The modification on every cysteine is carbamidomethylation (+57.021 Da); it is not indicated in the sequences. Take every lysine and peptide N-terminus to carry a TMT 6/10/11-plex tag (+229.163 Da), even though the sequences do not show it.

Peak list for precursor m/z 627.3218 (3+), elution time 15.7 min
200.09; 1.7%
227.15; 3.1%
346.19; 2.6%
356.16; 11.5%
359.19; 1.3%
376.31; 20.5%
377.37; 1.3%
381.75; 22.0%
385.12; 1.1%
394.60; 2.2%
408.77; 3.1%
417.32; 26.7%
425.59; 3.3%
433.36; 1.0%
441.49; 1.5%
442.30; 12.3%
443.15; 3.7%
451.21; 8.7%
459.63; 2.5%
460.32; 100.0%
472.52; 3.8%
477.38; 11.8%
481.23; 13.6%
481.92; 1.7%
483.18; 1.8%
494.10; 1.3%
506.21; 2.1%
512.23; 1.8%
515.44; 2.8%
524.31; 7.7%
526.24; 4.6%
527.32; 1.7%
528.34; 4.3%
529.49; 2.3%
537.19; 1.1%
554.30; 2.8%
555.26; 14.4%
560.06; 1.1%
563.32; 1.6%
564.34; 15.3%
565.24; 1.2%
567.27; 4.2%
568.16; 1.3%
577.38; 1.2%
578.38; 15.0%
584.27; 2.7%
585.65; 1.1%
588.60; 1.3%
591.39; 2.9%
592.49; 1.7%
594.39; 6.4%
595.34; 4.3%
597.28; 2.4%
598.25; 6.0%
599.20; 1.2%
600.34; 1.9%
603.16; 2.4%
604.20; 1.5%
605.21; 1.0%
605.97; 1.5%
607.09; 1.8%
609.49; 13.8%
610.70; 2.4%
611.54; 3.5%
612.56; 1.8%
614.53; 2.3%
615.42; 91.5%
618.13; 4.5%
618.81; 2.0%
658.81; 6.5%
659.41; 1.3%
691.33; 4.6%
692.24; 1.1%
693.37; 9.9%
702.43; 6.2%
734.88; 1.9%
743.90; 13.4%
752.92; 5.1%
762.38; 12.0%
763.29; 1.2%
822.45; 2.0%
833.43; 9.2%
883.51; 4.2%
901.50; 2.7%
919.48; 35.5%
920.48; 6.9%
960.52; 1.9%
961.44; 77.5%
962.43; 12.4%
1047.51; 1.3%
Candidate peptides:
1. EM(+15.99)ANAAQPEESTK, probability 99%
Modifications: oxidation on M2
Monoisotopic mass: 1878.9399 Da
Precursor error: +2.0 ppm
Cleavages seen: 9 of 12
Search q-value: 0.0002
From protein: Zinc finger CCCH domain-containing protein 8 (ZC3H8, Q8N5P1)
Organism: Homo sapiens
Measured neutral mass: 1878.944 Da
Assigned peaks: 460.32 (y6++) | 961.44 (b7) | 919.48 (y6) | 417.32 (b6++) | 381.75 (b5++) | 376.31 (y1) | 564.34 (y3) | 481.23 (b7++) | 743.90 (b12-H2O++) | 962.43 (b7 isotope) | 762.38 (b5) | 477.38 (y2) | 693.37 (y4) | 833.43 (b6) | 451.21 (y6-H2O++) | 524.31 (y7++) | 920.48 (y6 isotope) | 658.81 (b10++) | 594.39 (b9++) | 702.43 (b11++) | 691.33 (b4) | 901.50 (y6-H2O) | 506.21 (b2) | 377.37 (y1 isotope) | 763.29 (b5 isotope) | 565.24 (y3 isotope) | 692.24 (b4 isotope)

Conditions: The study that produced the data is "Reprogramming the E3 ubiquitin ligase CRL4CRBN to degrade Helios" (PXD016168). Source species: Homo sapiens. Sample conditions: run type: fraction series; strain: Jurkat; material: cells; health: T-cell acute lymphoblastic leukemia cell line; time: 4 hours; tmt channels: vehicle (DMSO) x3, ALV1 1 µM, ALV2 1 µM; fraction: 4. Digest: trypsin. The peptide ions were fragmented by CID; the mass spectrometer was Orbitrap Fusion Lumos. Expect fragment mass errors of up to 0.5 m/z.